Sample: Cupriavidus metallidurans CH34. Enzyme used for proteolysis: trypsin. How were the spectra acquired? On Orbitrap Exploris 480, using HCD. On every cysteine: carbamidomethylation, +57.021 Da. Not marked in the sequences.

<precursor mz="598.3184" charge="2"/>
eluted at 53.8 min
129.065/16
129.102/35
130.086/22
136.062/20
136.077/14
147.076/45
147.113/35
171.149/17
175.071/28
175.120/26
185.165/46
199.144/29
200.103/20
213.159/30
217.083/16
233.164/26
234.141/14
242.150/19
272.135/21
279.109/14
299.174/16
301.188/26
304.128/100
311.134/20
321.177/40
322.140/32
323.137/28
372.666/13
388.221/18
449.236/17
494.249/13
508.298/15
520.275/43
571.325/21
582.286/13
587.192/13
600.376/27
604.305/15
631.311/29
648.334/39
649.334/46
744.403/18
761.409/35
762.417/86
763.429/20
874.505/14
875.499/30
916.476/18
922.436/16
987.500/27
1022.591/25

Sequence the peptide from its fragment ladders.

The neutral mass of the precursor (m/z 598.3184, 2+) is 1194.622 Da.

y series read C-terminus first; origin at water plus a proton (19.018):
y1 147.113: +128.095 = K
y2 234.141: +87.028 = S
y3 321.177: +87.036 = S
y4 449.236: +128.059 = Q
y5 520.275: +71.039 = A
y6 648.334: +128.059 = Q
y7 761.409: +113.075 = L/I
y8 874.505: +113.096 = L/I
The whole peptide (MH+) lies 321.12 above the last y ion, matching an open gap

The b series goes from the N-terminus, and its starting value is a proton (1.007):
b2 175.071: +174.064 = perhaps S + S
b3 322.140: +147.069 = F

Reading, N- to C-terminus: [174.064 Da]FLLQAQSSK (unresolved stretches are given as masses). L stands for leucine or isoleucine, which have the same mass.

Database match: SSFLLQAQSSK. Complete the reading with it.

Gap 174.064 -> SS (174.064)
Calculated mass 1194.624 Da; observed 1194.622 Da.

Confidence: almost certain
Peak identities:
| m/z | ion |
|---|---|
| 129.102 | y(1)-H2O |
| 130.086 | y(1)-NH3 |
| 147.076 | a(2) |
| 147.113 | y(1) |
| 175.071 | b(2) |
| 234.141 | y(2) |
| 304.128 | b(3)-H2O |
| 321.177 | y(3) |
| 322.140 | b(3) |
| 449.236 | y(4) |
| 520.275 | y(5) |
| 631.311 | y(6)-NH3 |
| 648.334 | y(6) |
| 761.409 | y(7) |
| 874.505 | y(8) |